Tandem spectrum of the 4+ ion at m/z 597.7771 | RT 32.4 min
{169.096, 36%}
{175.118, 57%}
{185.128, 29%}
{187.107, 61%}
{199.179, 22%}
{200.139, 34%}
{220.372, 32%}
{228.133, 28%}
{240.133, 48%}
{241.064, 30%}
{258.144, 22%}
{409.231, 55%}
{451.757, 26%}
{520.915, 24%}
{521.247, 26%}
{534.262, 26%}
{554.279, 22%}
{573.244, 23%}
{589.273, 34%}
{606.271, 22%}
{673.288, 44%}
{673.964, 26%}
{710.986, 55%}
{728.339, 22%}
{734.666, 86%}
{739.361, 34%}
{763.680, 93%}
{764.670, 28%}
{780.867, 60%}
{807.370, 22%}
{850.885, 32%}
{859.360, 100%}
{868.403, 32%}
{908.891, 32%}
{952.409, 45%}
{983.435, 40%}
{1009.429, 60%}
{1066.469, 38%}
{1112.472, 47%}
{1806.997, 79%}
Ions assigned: 169.096 b2-H2O | 185.128 int. AL | 187.107 b2 | 200.139 int. LN-CO | 228.133 int. LN | 240.133 b3-H2O | 258.144 b3 | 554.279 b6-H2O | 573.244 y14^3 | 589.273 b11^2 | 606.271 y10^2 | 673.288 y17^3 | 710.986 y18^3 | 734.666 y19^3 | 739.361 y6 | 763.680 y20^3 | 859.360 y14^2 | 868.403 y7 | 908.891 y15^2 | 952.409 y16^2 | 983.435 y8 | 1009.429 y17^2 | 1112.472 y9
Candidate peptides:
* VSALNSVHCEHVEDEGESRYK: 0.99
Mods: none | Calculated monoisotopic mass: 2387.0812 Da | Error: -0.8 ppm | Share of listed intensity explained: 63% | Protein: Acetyl-CoA carboxylase 1 (ACACA, Q13085) | Organism: Homo sapiens | Residues whose order the peaks leave open: H8-H11, G16-K21

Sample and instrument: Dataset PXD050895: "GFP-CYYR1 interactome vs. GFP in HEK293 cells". Biological source: Homo sapiens. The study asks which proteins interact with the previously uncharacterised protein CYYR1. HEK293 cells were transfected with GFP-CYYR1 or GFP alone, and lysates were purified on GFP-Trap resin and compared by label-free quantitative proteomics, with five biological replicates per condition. Experimental condition: strain: HEK293; material: cell lysate; extract: GFP-Trap affinity pull-down. Cleavage enzyme: trypsin. Which instrument and fragmentation? Q Exactive HF-X and HCD.